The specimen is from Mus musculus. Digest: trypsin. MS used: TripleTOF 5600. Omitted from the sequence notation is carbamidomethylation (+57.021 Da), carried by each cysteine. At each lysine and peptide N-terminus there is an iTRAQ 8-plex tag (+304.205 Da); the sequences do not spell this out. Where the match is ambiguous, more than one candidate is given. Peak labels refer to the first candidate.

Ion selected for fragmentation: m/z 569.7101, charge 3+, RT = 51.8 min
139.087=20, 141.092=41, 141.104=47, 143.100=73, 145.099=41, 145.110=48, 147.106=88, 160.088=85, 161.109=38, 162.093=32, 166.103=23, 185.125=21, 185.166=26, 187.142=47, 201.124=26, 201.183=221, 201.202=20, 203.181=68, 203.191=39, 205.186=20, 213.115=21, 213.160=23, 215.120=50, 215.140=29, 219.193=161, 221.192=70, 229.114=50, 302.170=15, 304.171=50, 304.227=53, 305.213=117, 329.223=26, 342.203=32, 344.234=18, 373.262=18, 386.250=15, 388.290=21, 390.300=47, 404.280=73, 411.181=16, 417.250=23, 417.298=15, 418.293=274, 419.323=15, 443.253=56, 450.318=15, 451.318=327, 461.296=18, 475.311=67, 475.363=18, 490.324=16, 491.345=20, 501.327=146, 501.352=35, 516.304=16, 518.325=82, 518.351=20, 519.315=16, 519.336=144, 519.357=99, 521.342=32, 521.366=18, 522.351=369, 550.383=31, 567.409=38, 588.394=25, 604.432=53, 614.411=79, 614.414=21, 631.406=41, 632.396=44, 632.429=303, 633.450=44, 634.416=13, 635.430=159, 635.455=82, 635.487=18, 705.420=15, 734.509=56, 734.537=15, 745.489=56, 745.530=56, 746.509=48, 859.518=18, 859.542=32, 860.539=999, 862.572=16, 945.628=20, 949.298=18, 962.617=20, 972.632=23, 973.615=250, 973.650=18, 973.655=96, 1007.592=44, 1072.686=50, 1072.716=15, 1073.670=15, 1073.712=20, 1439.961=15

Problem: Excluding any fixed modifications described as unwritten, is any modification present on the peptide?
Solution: No, nothing to report.

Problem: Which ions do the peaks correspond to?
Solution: y1 +K 451.318, y2 +A 522.351, y3 +I 635.430, y4 +V 734.509, y6 +DI 962.617, b1 +I 418.293, b2 +T 519.336, b3 +L 632.429, b5 +LD 860.539, b6 +I 973.615, b7 +V 1072.686, b2-H2O 501.327, b3-H2O 614.414, a1 390.300, a2 491.345, a3 604.432, a6 945.628, int TL-CO 187.142, int IV 213.160, int TL 215.140, int LLD 342.203, intact tag 305.213

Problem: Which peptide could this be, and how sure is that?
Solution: ITLLDIVIAK
Probability correct: 99%

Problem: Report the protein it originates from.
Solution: Ataxin-10 (Atxn10, P28658), residues 244 to 253.

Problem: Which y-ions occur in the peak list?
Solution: y1, y2, y3, y4 and y6.

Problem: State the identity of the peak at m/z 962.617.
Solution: The peak at m/z 962.617 comes from y6, that is, the last 6 residues (DIVIAK), charge 1+.